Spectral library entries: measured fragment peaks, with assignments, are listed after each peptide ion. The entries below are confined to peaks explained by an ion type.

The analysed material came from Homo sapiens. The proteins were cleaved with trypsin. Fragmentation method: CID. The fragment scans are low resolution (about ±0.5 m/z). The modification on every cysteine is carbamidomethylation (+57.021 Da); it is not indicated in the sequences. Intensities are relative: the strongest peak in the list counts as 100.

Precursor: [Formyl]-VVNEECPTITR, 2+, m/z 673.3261
276.2	15	y2
470.2	13	b4
560.3	19	y9^2+
587.4	60	y5
599.3	16	b5
664.6	100	p-18^2+
747.4	48	y6
759.4	20	b6
760.4	9	b6 isotope
876.5	37	y7
1052.4	15	b9-18
1070.5	25	b9
1171.6	9	b10
Match confidence: 90%

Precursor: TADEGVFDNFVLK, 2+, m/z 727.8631
288.2	6	b3
417.3	3	b4
456.3	5	b5-18
545.4	4	a6
555.3	16	b6-18
556.4	4	b6-18 isotope
573.3	20	b6
620.5	11	y5
621.4	3	y5 isotope
642.1	8	y11^2+
718.9	11	p-18^2+
735.5	7	y6
882.5	100	y7
883.5	27	y7 isotope
981.6	13	y8
982.6	6	y8 isotope
1038.7	30	y9
1039.7	10	y9 isotope
1167.8	9	y10
1168.7	3	y10 isotope
1178.6	4	b11-17
1195.7	5	b11
1196.6	3	b11 isotope
1282.8	10	y11
1283.7	4	y11 isotope
1308.7	5	b12
1309.8	4	b12 isotope
Match confidence: 99%